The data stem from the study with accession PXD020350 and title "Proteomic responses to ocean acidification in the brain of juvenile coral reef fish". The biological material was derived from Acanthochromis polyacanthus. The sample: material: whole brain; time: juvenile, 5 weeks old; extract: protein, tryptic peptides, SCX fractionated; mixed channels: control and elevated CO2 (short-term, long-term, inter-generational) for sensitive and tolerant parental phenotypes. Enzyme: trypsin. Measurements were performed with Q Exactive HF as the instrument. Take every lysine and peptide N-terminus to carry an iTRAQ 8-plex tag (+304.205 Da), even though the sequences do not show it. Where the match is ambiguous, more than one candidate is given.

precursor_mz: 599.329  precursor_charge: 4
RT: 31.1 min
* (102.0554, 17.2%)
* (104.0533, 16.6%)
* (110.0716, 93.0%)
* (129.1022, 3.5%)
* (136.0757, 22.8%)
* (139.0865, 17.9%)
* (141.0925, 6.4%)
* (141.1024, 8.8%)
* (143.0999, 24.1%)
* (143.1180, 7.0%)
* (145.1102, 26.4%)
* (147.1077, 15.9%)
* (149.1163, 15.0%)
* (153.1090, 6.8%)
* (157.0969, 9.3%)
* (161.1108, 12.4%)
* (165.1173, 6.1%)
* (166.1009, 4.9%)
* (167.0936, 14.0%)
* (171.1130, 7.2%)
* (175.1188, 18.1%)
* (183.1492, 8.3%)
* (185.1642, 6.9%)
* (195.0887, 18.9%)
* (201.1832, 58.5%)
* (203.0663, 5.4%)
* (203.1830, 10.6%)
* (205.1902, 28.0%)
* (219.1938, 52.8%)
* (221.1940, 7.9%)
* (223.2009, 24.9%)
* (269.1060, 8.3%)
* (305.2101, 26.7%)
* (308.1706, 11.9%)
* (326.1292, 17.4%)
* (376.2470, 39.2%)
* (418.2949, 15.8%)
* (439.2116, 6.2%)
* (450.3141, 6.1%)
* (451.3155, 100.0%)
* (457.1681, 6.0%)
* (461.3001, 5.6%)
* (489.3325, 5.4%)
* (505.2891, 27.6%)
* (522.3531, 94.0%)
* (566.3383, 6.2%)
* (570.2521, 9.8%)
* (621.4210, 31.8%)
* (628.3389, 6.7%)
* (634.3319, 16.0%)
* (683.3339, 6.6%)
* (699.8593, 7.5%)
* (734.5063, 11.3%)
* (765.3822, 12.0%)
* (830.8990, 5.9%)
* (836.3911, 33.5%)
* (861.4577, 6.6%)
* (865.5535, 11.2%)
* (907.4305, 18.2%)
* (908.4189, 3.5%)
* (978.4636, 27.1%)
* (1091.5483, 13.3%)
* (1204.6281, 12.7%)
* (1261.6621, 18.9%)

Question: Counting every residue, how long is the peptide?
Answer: Its length is 17 residues.

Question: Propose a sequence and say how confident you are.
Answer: {"AEESDAALLGHMMIVAK": "99%"}

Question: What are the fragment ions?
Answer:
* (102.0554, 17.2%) imm(E)
* (104.0533, 16.6%) imm(M)
* (110.0716, 93.0%) imm(H)
* (129.1022, 3.5%) unassigned
* (136.0757, 22.8%) unassigned
* (139.0865, 17.9%) unassigned
* (141.0925, 6.4%) unassigned
* (141.1024, 8.8%) unassigned
* (143.0999, 24.1%) unassigned
* (143.1180, 7.0%) internal LG-CO
* (145.1102, 26.4%) unassigned
* (147.1077, 15.9%) unassigned
* (149.1163, 15.0%) unassigned
* (153.1090, 6.8%) unassigned
* (157.0969, 9.3%) unassigned
* (161.1108, 12.4%) unassigned
* (165.1173, 6.1%) unassigned
* (166.1009, 4.9%) unassigned
* (167.0936, 14.0%) internal GH-CO
* (171.1130, 7.2%) internal LG
* (175.1188, 18.1%) unassigned
* (183.1492, 8.3%) unassigned
* (185.1642, 6.9%) unassigned
* (195.0887, 18.9%) internal GH
* (201.1832, 58.5%) unassigned
* (203.0663, 5.4%) internal SD
* (203.1830, 10.6%) unassigned
* (205.1902, 28.0%) unassigned
* (219.1938, 52.8%) unassigned
* (221.1940, 7.9%) unassigned
* (223.2009, 24.9%) unassigned
* (269.1060, 8.3%) internal HM
* (305.2101, 26.7%) intact tag
* (308.1706, 11.9%) internal LGH
* (326.1292, 17.4%) internal GHM
* (376.2470, 39.2%) b1
* (418.2949, 15.8%) unassigned
* (439.2116, 6.2%) internal LGHM
* (450.3141, 6.1%) unassigned
* (451.3155, 100.0%) y1
* (457.1681, 6.0%) internal GHMM
* (461.3001, 5.6%) unassigned
* (489.3325, 5.4%) unassigned
* (505.2891, 27.6%) b2
* (522.3531, 94.0%) y2
* (566.3383, 6.2%) unassigned
* (570.2521, 9.8%) unassigned
* (621.4210, 31.8%) y3
* (628.3389, 6.7%) unassigned
* (634.3319, 16.0%) b3
* (683.3339, 6.6%) unassigned
* (699.8593, 7.5%) b11(2+)
* (734.5063, 11.3%) y4
* (765.3822, 12.0%) b12(2+)
* (830.8990, 5.9%) b13(2+)
* (836.3911, 33.5%) b5
* (861.4577, 6.6%) unassigned
* (865.5535, 11.2%) y5
* (907.4305, 18.2%) b6
* (908.4189, 3.5%) unassigned
* (978.4636, 27.1%) b7
* (1091.5483, 13.3%) b8
* (1204.6281, 12.7%) b9
* (1261.6621, 18.9%) b10

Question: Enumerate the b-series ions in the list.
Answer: b1, b2, b3, b5, b6, b7, b8, b9, b10, b11, b12 and b13.

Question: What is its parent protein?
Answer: Histidine triad nucleotide binding protein 1 (A0A3Q1FDM3), residues 89 to 105.